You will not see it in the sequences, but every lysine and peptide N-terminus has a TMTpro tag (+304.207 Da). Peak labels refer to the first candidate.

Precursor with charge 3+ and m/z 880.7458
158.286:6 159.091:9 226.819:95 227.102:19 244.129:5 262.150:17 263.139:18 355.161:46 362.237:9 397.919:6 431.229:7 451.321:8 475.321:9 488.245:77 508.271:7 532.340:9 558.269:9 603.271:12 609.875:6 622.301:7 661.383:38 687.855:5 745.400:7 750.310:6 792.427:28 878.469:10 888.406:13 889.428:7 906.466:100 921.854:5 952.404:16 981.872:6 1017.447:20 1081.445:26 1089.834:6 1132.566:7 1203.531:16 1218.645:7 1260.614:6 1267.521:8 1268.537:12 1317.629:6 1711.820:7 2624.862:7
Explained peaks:
262.15: y2
488.25: y4
603.27: y5
750.31: y6
952.40: y8
1081.45: y9
1267.52: y10
362.24: b1
475.32: b2
532.34: b3
661.38: b4
792.43: b5
906.47: b6
1132.57: b8
1260.61: b9
888.41: y8-CH4SO
1017.45: y9-CH4SO
1203.53: y10-CH4SO
889.43: b6-NH3
878.47: a6
227.10: internal PE
355.16: internal PEQ
159.09: immonium W
Rank 1: GLGEMNPEQLWETTM(ox)DPESR
Conf.: 99%
Also possible: none in contention
Modifications: oxidation on M15 | Cleavages seen: 15 of 19 | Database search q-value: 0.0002

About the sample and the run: Proteolytic enzyme: trypsin. The instrument used was Orbitrap Fusion Lumos.